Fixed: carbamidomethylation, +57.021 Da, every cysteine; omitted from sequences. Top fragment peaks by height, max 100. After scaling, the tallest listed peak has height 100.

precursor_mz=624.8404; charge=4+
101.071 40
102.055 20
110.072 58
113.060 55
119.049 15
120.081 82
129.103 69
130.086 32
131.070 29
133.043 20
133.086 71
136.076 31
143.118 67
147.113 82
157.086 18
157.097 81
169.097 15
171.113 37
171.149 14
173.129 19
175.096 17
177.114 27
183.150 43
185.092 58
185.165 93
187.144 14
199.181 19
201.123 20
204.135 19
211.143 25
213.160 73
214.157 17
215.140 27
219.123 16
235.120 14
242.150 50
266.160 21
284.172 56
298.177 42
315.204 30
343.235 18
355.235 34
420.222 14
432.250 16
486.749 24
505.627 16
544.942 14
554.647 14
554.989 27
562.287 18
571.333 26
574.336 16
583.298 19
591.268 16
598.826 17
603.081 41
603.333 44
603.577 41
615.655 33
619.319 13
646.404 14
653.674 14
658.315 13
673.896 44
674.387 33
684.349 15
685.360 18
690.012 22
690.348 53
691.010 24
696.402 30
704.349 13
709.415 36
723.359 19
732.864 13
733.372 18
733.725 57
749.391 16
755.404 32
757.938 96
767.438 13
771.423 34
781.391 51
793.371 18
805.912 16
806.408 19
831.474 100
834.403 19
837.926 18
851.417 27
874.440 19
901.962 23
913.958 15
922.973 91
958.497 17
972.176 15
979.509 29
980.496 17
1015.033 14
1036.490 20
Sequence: SPLLQLPHIEEDNLRRVSN[Deamidated]HK (0.75); or SPLLQLPHIEEDN[Deamidated]LRRVSNHK (0.15)
Protein: Translocation protein SEC63 homolog (SEC63, Q9UGP8); Protein's organism: Homo sapiens
Peak identities, assuming the first:
y15 2+: 922.973
y1: 147.113
a2: 157.097
y1-H2O: 129.103
b2: 185.092
Imm-H: 110.072
y18 3+: 733.725
y2: 284.172
y20 4+ 13C: 603.333
b3: 298.177
y20 4+: 603.081
Imm-Q: 101.071
internal LLQ: 355.235
y19 3+: 771.423
y15 3+: 615.655
y1-NH3: 130.086
y16 2+: 979.509
y2-H2O: 266.160
Imm-E: 102.055
y14 3+: 583.298
y14 2+: 874.440
y13 2+ 13C: 806.408
y13 2+: 805.912
y15-H2O 2+: 913.958

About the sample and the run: organism=Homo sapiens. Conditions of this sample: method: Q Exactive, LC-MS/MS. Protease for the digest: trypsin. Fragmentation type: HCD.